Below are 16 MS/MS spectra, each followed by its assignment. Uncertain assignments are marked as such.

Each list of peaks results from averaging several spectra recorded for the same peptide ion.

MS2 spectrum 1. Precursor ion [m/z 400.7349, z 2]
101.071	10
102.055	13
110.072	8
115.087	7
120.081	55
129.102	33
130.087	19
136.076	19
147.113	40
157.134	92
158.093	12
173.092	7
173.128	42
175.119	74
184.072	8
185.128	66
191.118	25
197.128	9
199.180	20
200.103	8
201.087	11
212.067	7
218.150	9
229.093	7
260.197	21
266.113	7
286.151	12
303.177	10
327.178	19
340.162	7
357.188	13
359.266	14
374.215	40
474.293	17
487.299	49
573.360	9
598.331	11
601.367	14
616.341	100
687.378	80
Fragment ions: 101.071 (imm Q), 102.055 (imm E), 157.134 (a2), 158.093 (y1-NH3), 173.092 (internal AE-CO), 175.119 (y1), 185.128 (b2), 200.103 (internal AQ), 201.087 (internal AE), 286.151 (y2-NH3), 303.177 (y2), 357.188 (y3-NH3), 374.215 (y3), 487.299 (y4), 598.331 (y5-H2O), 616.341 (y5), 687.378 (y6)
Suggested sequence: LAELAQR [confident, 99%]
Molecular formula: C34H61N11O11

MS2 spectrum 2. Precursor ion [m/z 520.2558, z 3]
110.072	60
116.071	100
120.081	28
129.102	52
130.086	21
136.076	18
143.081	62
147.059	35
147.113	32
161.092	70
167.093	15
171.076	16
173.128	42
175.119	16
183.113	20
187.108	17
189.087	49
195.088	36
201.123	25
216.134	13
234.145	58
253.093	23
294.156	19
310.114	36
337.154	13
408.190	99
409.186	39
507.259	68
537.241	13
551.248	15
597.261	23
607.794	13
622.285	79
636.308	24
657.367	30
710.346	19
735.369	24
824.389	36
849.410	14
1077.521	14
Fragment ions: 110.072 (imm H), 129.102 (y1-H2O), 130.086 (y1-NH3), 147.113 (y1), 161.092 (a2), 167.093 (internal GH-CO), 171.076 (b2-H2O), 173.128 (internal TV-CO), 183.113 (internal TV-H2O), 189.087 (b2), 195.088 (internal GH), 201.123 (internal TV), 216.134 (y2-H2O), 234.145 (y2), 253.093 (internal HD), 294.156 (internal VGH), 310.114 (internal GHD), 408.190 (y3), 409.186 (internal VGHD), 507.259 (y4), 597.261 (b6), 607.794 (y10++), 622.285 (y5), 636.308 (y11++), 710.346 (b7), 735.369 (y6), 824.389 (b8), 849.410 (y7), 1077.521 (y9)
Suggested sequence: STVGHDLNLDVC[Propionamide]SK [confident, 99%]
Molecular formula: C64H107N19O24S

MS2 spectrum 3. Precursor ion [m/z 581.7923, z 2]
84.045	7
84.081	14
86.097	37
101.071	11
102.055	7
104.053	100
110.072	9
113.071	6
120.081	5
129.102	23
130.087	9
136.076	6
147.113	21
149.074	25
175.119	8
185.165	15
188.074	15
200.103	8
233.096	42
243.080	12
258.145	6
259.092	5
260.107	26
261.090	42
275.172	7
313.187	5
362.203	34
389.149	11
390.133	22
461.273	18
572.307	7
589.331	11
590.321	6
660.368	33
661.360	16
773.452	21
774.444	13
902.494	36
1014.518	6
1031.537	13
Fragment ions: 84.045 (imm E-H2O), 84.081 (imm K-NH3), 86.097 (imm L/I), 101.071 (imm Q), 102.055 (imm E), 104.053 (imm M), 129.102 (y1-H2O), 130.087 (y1-NH3), 147.113 (y1), 200.103 (internal AQ), 233.096 (a2), 243.080 (b2-H2O), 258.145 (y2-NH3), 259.092 (internal Q[Deamidated]E), 261.090 (b2), 275.172 (y2), 313.187 (internal LAQ), 362.203 (y3), 390.133 (b3), 461.273 (y4), 572.307 (y5-NH3), 589.331 (y5), 660.368 (y6), 661.360 (y6 M+1), 773.452 (y7), 774.444 (y7 M+1), 902.494 (y8), 1014.518 (y9-NH3), 1031.537 (y9)
Suggested sequence: MQ[Deamidated]ELAQVSQK [confident, 98%]
Molecular formula: C48H83N13O18S

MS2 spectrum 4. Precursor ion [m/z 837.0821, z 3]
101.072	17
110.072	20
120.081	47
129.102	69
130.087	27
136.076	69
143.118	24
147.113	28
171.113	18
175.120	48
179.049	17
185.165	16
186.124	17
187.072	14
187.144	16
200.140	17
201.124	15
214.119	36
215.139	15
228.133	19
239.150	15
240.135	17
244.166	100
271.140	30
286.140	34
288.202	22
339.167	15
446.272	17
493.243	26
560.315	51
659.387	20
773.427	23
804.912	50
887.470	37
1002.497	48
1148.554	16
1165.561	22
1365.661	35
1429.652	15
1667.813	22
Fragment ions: 101.072 (imm Q), 136.076 (imm Y), 175.120 (y1), 186.124 (a2), 187.072 (internal GE), 187.144 (internal TL-CO), 200.140 (internal VQ-CO), 214.119 (b2), 215.139 (internal TL), 228.133 (internal VQ), 271.140 (b3), 286.140 (internal VGE), 288.202 (y2), 446.272 (y4), 493.243 (y9-NH3++), 560.315 (y5), 659.387 (y6), 773.427 (y7), 887.470 (y8), 1002.497 (y9), 1165.561 (y10), 1667.813 (y14)
Suggested sequence: [Carbamyl]-AVGESVQKPLEYYDNNVNGTLR [fairly confident, 95%]
Molecular formula: C108H169N31O38

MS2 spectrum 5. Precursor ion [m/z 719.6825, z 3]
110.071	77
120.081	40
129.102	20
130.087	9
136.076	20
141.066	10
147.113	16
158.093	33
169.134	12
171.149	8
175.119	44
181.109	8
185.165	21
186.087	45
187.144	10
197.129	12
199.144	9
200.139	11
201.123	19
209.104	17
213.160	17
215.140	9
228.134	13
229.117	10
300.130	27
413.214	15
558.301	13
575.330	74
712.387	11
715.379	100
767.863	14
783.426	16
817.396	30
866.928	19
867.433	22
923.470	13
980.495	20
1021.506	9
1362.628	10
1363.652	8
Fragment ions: 110.071 (imm H), 120.081 (imm F), 158.093 (a2), 169.134 (internal PV-CO), 171.149 (internal VV-CO), 175.119 (y1), 181.109 (internal AH-CO), 186.087 (b2), 197.129 (internal PV), 199.144 (internal VV), 209.104 (internal AH), 300.130 (b3), 558.301 (y5-NH3), 575.330 (y5), 712.387 (y6), 783.426 (y7)
Suggested sequence: NANVVM[Oxidation]VMGGNAAEAHPVGFR [tentative, 45%] or NANVVMVM[Oxidation]GGNAAEAHPVGFR [tentative, 45%]

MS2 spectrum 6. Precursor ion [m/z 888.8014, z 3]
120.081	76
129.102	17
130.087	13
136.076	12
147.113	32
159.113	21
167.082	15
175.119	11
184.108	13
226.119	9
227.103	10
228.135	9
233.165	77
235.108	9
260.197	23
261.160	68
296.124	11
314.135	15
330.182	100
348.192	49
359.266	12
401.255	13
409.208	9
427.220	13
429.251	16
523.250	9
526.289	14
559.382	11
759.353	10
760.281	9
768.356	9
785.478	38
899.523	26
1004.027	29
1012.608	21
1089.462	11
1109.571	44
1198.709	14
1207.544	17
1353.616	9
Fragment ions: 120.081 (imm F), 129.102 (y1-H2O), 130.087 (y1-NH3), 147.113 (y1), 226.119 (internal PGA), 227.103 (internal PE), 228.135 (internal IN), 233.165 (a2), 235.108 (internal FS), 260.197 (y2), 261.160 (b2), 296.124 (internal PES-H2O), 314.135 (internal PES), 330.182 (b3-H2O), 348.192 (b3), 359.266 (y3), 427.220 (internal PESL), 429.251 (b4-H2O), 526.289 (internal PESLV), 559.382 (y5), 785.478 (y7), 899.523 (y8), 1004.027 (y19++), 1012.608 (y9), 1109.571 (y21++), 1198.709 (y11), 1353.616 (b13)
Suggested sequence: LFSVPNPGAADDFLSVINPESLVIK and a sodium ion in place of a proton (+21.982 Da), position not fixed by the fragments [confident, 99%]

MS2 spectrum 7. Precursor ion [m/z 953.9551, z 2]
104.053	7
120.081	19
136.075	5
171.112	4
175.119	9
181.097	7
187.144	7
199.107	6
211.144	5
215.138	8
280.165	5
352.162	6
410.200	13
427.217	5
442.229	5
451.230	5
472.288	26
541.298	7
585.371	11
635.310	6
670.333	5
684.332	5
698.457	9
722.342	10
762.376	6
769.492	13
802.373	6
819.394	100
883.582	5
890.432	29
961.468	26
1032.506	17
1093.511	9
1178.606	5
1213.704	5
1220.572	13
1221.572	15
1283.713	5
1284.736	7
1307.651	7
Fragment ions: 120.081 (imm F), 187.144 (a2), 215.138 (b2), 670.333 (y6-H2O), 802.373 (y14-H2O++), 1093.511 (y9), 1307.651 (y11)
Suggested sequence: TLAEGQN[Deamidated]VEFEIQDGQK [doubtful, 30%] or TLAEGQ[Deamidated]NVEFEIQDGQK [doubtful, 20%] or other [tentative, 50%]

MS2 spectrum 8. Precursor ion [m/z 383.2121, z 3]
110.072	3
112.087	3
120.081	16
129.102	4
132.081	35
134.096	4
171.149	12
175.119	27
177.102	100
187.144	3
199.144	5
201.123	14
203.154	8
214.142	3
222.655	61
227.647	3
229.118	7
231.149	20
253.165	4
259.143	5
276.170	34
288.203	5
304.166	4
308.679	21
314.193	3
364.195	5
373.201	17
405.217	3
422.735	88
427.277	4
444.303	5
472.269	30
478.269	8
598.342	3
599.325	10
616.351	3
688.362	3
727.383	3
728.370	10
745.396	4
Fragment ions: 112.087 (imm R-NH3), 120.081 (imm F), 171.149 (internal VV-CO), 175.119 (y1), 177.102 (a1), 199.144 (internal VV), 201.123 (internal VE-CO), 214.142 (y3-NH3++), 222.655 (y3++), 229.118 (internal VE), 276.170 (a2), 304.166 (b2), 308.679 (y5++), 314.193 (y2-NH3), 364.195 (y6-H2O++), 373.201 (y6++), 422.735 (y7++), 427.277 (y3-NH3), 444.303 (y3), 472.269 (y8++), 598.342 (y5-H2O), 599.325 (y5-NH3), 616.351 (y5), 727.383 (y6-H2O), 728.370 (y6-NH3), 745.396 (y6)
Suggested sequence: [Carbamidomethyl]-FVVEGDLRR [confident, 99%]
Molecular formula: C50H82N16O15

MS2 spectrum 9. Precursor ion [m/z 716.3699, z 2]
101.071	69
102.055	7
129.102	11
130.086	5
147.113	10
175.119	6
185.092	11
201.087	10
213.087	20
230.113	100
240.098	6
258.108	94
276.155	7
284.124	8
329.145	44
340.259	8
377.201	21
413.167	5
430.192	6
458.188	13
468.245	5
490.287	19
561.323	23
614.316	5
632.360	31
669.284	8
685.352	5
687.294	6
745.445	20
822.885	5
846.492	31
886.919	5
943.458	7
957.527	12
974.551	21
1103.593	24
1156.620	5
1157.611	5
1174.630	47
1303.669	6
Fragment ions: 101.071 (a1), 102.055 (imm E), 129.102 (y1-H2O), 130.086 (y1-NH3), 147.113 (y1), 201.087 (internal EA), 230.113 (a2), 240.098 (b2-H2O), 258.108 (b2), 276.155 (y2), 329.145 (b3), 377.201 (y3), 430.192 (a4), 458.188 (b4), 490.287 (y4), 561.323 (y5), 632.360 (y6), 669.284 (b6-H2O), 687.294 (b6), 745.445 (y7), 846.492 (y8), 957.527 (y9-NH3), 974.551 (y9), 1103.593 (y10), 1157.611 (y11-NH3), 1174.630 (y11), 1303.669 (y12)
Suggested sequence: [Carbamidomethyl]-AEAEQTLAALTEK [fairly confident, 95%]
Molecular formula: C60H102N16O24

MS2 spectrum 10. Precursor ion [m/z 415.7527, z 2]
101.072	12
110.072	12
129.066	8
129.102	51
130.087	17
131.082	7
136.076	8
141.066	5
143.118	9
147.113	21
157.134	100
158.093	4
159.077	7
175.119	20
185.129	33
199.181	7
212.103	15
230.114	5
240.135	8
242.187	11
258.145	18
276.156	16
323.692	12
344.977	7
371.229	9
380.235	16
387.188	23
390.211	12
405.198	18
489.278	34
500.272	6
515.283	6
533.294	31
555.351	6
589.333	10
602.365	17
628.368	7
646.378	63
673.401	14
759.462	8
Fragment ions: 129.102 (y1-H2O), 130.087 (y1-NH3), 147.113 (y1), 157.134 (a2), 185.129 (b2), 242.187 (internal LK), 258.145 (y2-H2O), 276.156 (y2), 323.692 (y5++), 371.229 (y6-H2O++), 380.235 (y6++), 387.188 (y3-H2O), 405.198 (y3), 500.272 (internal LKEE), 515.283 (y4-H2O), 533.294 (y4), 555.351 (b5), 628.368 (y5-H2O), 646.378 (y5), 759.462 (y6)
Suggested sequence: ALLKEEK [confident, 99%]
Molecular formula: C37H67N9O12

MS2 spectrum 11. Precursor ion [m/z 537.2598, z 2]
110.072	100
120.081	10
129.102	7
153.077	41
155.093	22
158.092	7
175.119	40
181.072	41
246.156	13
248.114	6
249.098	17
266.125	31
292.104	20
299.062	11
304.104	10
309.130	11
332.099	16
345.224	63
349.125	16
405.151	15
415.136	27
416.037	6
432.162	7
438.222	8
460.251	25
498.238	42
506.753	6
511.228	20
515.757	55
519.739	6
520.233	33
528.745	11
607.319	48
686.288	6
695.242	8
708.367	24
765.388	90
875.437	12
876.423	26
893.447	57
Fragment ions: 110.072 (imm H), 120.081 (imm F), 153.077 (a1), 158.092 (y1-NH3), 175.119 (y1), 181.072 (b1), 246.156 (y2), 292.104 (b2-NH3), 309.130 (b2), 345.224 (y3), 349.125 (b3-NH3), 438.222 (y8-H2O++), 460.251 (y4), 528.745 (prec-NH3++), 607.319 (y5), 708.367 (y6), 765.388 (y7), 875.437 (y8-H2O), 876.423 (y8-NH3), 893.447 (y8)
Suggested sequence: [Carbamyl]-HQGTFDVAR [confident, 99%]
Molecular formula: C45H68N16O15

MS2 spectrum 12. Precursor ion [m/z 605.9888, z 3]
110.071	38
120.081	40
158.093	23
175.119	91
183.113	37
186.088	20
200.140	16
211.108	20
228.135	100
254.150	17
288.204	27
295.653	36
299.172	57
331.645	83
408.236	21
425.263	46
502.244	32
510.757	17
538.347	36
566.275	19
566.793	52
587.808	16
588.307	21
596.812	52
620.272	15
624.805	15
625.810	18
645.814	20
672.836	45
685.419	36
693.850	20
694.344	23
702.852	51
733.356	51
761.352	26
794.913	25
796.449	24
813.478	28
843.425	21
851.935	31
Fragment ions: 110.071 (imm H), 120.081 (imm F), 158.093 (y1-NH3), 175.119 (y1), 186.088 (internal NA), 200.140 (a2), 211.108 (b2-NH3), 228.135 (b2), 288.204 (y2), 299.172 (b3), 408.236 (y3-NH3), 425.263 (y3), 538.347 (y4), 645.814 (y10-NH3++), 685.419 (y5), 693.850 (y11-H2O++), 694.344 (y11-NH3++), 702.852 (y11++), 733.356 (a7), 761.352 (b7), 794.913 (y13++), 796.449 (y6-NH3), 813.478 (y6), 843.425 (y14-NH3++), 851.935 (y14++)
Suggested sequence: LNALPDVLEQFIHLR with a potassium ion in place of a proton (+37.956 Da) (unlocalised) [confident, 99%]

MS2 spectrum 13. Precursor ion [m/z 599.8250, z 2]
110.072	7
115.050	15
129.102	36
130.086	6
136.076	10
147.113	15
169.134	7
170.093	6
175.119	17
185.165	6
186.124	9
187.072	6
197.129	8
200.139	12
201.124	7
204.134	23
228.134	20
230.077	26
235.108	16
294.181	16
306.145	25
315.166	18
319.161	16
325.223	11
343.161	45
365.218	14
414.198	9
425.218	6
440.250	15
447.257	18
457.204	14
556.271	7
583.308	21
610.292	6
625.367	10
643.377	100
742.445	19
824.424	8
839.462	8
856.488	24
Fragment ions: 115.050 (b1), 129.102 (y1-H2O), 130.086 (y1-NH3), 147.113 (y1), 169.134 (internal VP-CO), 186.124 (y2-H2O), 197.129 (internal VP), 200.139 (internal LN-CO), 204.134 (y2), 228.134 (internal LN), 230.077 (b2), 315.166 (a3), 319.161 (y3), 325.223 (internal PVK), 343.161 (b3), 440.250 (internal PVKD), 447.257 (y4), 457.204 (b4), 556.271 (b5), 625.367 (y6-H2O), 643.377 (y6), 742.445 (y7), 839.462 (y8-NH3), 856.488 (y8)
Suggested sequence: [Carbamyl]-ADLNVPVKDGK [confident, 99%]
Molecular formula: C51H87N15O18

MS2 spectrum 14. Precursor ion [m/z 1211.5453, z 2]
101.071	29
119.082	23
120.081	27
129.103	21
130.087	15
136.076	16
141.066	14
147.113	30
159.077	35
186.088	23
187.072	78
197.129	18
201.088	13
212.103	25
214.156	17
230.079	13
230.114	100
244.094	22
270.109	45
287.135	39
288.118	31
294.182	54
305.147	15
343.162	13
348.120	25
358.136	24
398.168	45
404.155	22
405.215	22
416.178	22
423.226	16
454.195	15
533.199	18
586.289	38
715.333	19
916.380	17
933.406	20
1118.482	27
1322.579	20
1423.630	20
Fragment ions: 101.071 (imm Q), 120.081 (imm F), 129.103 (y1-H2O), 130.087 (y1-NH3), 136.076 (imm Y), 147.113 (y1), 159.077 (a2), 186.088 (internal GQ), 187.072 (b2), 212.103 (internal TQ-H2O), 230.079 (internal ND), 230.114 (internal TQ), 244.094 (internal DQ), 270.109 (b3-H2O), 288.118 (b3), 294.182 (y2), 343.162 (internal IND), 348.120 (internal W[Dioxidation]E), 358.136 (internal NDQ), 398.168 (b4-H2O), 404.155 (internal GQW[Dioxidation]), 405.215 (y3-H2O), 416.178 (b4), 423.226 (y3), 533.199 (internal GQW[Dioxidation]E), 586.289 (y4), 715.333 (y5), 916.380 (y6-NH3), 933.406 (y6), 1118.482 (y8), 1322.579 (y10), 1423.630 (y11)
Suggested sequence: GETQINDQLTGFGQW[Dioxidation]EYEFK [confident, 99%]
Molecular formula: C108H152N26O38

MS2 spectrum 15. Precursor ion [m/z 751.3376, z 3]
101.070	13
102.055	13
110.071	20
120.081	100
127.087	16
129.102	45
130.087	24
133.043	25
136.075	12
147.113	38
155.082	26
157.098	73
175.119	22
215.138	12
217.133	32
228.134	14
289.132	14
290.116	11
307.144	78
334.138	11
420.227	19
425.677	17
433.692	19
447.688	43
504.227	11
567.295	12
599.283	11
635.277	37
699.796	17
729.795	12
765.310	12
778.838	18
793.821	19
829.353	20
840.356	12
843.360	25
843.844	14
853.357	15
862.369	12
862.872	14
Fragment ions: 102.055 (imm E), 120.081 (imm F), 127.087 (internal GP-CO), 129.102 (a2), 130.087 (y1-NH3), 133.043 (imm C(cam)), 147.113 (y1), 155.082 (internal GP), 157.098 (b2), 228.134 (b3), 289.132 (y2-H2O), 290.116 (y2-NH3), 307.144 (y2), 334.138 (internal GEF), 420.227 (y3), 567.295 (y4), 853.357 (y14-H2O++), 862.369 (y14++), 862.872 (y14++ M+1)
Suggested sequence: VGAGPFPTELFDETGEFLC[Carbamidomethyl]K with a potassium ion in place of a proton (+37.956 Da) (unlocalised) [fairly confident, 90%]

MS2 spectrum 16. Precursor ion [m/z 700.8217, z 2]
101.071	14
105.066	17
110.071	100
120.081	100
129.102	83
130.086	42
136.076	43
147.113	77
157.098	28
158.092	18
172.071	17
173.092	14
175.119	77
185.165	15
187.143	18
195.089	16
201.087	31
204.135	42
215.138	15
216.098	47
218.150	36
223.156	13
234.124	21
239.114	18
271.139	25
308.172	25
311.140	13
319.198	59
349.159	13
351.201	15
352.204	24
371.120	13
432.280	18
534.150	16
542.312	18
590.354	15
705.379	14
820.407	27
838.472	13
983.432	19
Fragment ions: 120.081 (imm F), 129.102 (a2), 130.086 (y1-NH3), 147.113 (y1), 157.098 (b2), 172.071 (internal GN), 173.092 (internal TA), 187.143 (internal IT-CO), 215.138 (internal IT), 218.150 (y2), 271.139 (b3), 319.198 (y3), 432.280 (y4), 590.354 (y6), 705.379 (y7), 820.407 (y8), 983.432 (y9)
Suggested sequence: VGNFM[Dioxidation]DDSAITAK [confident, 99%]
Molecular formula: C58H93N15O23S

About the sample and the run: Source organism: Escherichia coli. Dissociation method: HCD.